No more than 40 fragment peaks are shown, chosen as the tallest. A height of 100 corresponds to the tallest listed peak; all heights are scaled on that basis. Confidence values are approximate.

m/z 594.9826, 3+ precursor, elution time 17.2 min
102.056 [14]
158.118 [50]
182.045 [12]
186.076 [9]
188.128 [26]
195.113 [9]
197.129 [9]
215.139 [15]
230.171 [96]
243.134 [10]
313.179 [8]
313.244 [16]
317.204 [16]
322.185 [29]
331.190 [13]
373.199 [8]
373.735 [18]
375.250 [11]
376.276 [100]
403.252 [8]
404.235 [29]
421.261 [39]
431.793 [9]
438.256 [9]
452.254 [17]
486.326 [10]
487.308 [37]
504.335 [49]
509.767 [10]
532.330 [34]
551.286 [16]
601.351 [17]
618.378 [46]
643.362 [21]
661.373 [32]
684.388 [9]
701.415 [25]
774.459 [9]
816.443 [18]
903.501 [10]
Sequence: SSK[TMT6plex]ELEDM[Oxidation]NQK[TMT6plex]
Posterior probability: 99%
Mods: a TMT 6/10/11-plex tag on K3, oxidation on M8 and a TMT 6/10/11-plex tag on K11
Elemental formula: C68[13C]8H129N17[15N]2O27S
Calculated mass: 1781.9235 Da
Error: +1.4 ppm
Bonds covered: 8 of 10
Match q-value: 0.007
Taxon: Mus musculus
Residues the ladder does not order: S1-K3
Peak labels:
102.056 [14] (imm. E)
158.118 [50] (?)
182.045 [12] (?)
186.076 [9] (?)
188.128 [26] (?)
195.113 [9] (?)
197.129 [9] (?)
215.139 [15] (internal-EL-CO)
230.171 [96] (whole tag)
243.134 [10] (internal-EL)
313.179 [8] (?)
313.244 [16] (?)
317.204 [16] (?)
322.185 [29] (b4-H2O++)
331.190 [13] (b4++)
373.199 [8] (?)
373.735 [18] (?)
375.250 [11] (?)
376.276 [100] (y1)
403.252 [8] (?)
404.235 [29] (?)
421.261 [39] (?)
431.793 [9] (?)
438.256 [9] (?)
452.254 [17] (b6++)
486.326 [10] (y2-H2O)
487.308 [37] (y2-NH3)
504.335 [49] (y2)
509.767 [10] (b7++)
532.330 [34] (b3)
551.286 [16] (?)
601.351 [17] (y3-NH3)
618.378 [46] (y3)
643.362 [21] (b4-H2O)
661.373 [32] (b4)
684.388 [9] (?)
701.415 [25] (y4-CH4SO)
774.459 [9] (b5)
816.443 [18] (y5-CH4SO)
903.501 [10] (b6)

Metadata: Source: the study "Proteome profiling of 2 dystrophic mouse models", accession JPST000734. The sample originates from Mus musculus. Experimental condition: strain: C57BL/6 background; material: tibialis anterior muscle; health: mixed: healthy and Duchenne muscular dystrophy models; time: 16 weeks of age; multiplexed genotypes: wild type, mdx, mdx52 (3 mice each); fraction: IEF fraction 61. Cleavage enzyme: trypsin. Note that the data were acquired on Q Exactive with HCD fragmentation.